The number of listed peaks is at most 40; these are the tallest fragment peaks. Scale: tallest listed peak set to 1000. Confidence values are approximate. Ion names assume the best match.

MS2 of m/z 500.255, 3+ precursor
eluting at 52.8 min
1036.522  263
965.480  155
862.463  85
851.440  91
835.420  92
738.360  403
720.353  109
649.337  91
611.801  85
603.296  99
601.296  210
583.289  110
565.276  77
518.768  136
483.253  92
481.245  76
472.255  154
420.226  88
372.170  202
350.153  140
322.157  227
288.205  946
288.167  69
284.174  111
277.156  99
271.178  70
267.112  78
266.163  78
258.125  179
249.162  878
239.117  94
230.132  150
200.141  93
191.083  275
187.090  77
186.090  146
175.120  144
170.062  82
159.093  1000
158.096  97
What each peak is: 159.093 W immonium | 186.090 internal AN | 230.132 internal WA-CO | 239.117 internal HE-CO | 249.162 a2 | 258.125 internal WA | 266.163 y2-H2O | 267.112 internal HE | 277.156 b2 | 284.174 y2 | 322.157 internal YW-CO | 350.153 internal YW | 372.170 internal WAN | 472.255 y4 | 481.245 internal IHET | 483.253 y8 2+ | 518.768 y9 2+ | 583.289 y5-H2O | 601.296 y5 | 603.296 y10-NH3 2+ | 611.801 y10 2+ | 720.353 y6-H2O | 738.360 y6 | 851.440 y7 | 965.480 y8 | 1036.522 y9
Assignment: LYWANIHETSHK, secure, 99%
PTMs: none; Formula: C69H99N19O19; Calculated mass: 1497.7365 Da; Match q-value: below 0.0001; Observed mass: 1497.743 Da; Stretches of unproven order: L1-Y2, T9-S10, H11-K12

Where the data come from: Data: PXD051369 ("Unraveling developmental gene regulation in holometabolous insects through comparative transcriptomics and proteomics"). The biological source of the sample is Bombyx mori. Recorded for this sample: material: whole animal; time: egg, freshly laid (white); stage: egg. The peptides come from proteins digested with trypsin. Spectra were acquired by HCD fragmentation; the instrument was Orbitrap Exploris 480.